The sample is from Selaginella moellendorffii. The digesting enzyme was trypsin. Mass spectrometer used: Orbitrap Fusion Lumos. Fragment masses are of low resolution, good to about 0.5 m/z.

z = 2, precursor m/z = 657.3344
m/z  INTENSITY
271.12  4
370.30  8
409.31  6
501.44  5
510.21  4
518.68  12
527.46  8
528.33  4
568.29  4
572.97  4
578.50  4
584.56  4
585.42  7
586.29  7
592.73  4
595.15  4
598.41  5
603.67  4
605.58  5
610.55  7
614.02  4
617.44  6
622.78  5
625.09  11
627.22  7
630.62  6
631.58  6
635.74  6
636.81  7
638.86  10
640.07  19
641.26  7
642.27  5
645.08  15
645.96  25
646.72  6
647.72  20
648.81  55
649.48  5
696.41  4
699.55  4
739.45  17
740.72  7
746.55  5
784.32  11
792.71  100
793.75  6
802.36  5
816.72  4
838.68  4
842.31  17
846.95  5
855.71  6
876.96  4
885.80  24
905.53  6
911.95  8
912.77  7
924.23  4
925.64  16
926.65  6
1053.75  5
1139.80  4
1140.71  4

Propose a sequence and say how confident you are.
FLQSVESNPHR
Estimated probability: 0.99
Lower-ranked matches: none in contention

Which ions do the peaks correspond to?
m/z 370.30: y6 2+
m/z 409.31: y3
m/z 518.68: y9-H2O 2+
m/z 527.46: y9 2+
m/z 610.55: y5
m/z 648.81: precursor-H2O 2+
m/z 739.45: y6
m/z 838.68: y7
m/z 905.53: b8
m/z 925.64: y8
m/z 926.65: y8 isotope
m/z 1053.75: y9
m/z 1139.80: b10
m/z 1140.71: b10 isotope

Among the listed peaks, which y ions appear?
y3, y5, y6, y7, y8 and y9.

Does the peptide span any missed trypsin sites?
Zero missed sites.

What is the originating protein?
Serine aminopeptidase S33 domain-containing protein (SELMODRAFT_441277, D8RI76), residues 45 to 55; number of other genes with the same peptide: 1.

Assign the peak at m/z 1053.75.
You are looking at y9 at m/z 1053.75, which corresponds to the last 9 residues (QSVESNPHR), charge 1+.